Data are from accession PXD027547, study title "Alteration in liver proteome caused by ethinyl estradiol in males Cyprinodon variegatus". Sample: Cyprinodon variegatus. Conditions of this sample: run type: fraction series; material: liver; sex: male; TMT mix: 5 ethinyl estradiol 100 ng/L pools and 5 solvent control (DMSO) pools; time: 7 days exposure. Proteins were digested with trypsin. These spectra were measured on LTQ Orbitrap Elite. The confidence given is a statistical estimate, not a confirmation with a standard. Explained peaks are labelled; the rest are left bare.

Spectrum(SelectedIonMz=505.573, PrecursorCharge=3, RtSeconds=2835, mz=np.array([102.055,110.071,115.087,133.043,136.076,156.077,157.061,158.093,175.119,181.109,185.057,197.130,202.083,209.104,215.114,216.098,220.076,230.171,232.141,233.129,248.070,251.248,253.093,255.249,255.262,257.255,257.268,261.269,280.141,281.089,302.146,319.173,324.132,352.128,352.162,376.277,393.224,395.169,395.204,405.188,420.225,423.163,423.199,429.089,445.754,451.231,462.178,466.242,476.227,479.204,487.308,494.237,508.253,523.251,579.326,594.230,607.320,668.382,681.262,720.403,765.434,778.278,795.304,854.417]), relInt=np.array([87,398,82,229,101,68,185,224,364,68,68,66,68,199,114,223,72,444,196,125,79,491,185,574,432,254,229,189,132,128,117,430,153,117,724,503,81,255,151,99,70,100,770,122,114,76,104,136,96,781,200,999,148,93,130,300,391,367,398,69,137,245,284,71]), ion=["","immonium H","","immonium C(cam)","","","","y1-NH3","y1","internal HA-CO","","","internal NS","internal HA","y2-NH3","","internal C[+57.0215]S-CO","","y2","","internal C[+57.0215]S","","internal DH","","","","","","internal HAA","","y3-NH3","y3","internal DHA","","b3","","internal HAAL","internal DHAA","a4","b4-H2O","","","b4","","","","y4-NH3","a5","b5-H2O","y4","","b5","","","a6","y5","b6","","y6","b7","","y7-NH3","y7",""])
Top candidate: VDHAALLNSDC[+57.0215]SGR 99%
Modifications: carbamidomethylation on C11
Molecular formula: C60H99N21O23S
Intensity explained: 61%
Cleavages seen: 11 of 13
Observed mass: 1513.697 Da
Stretches of unproven order: V1-H3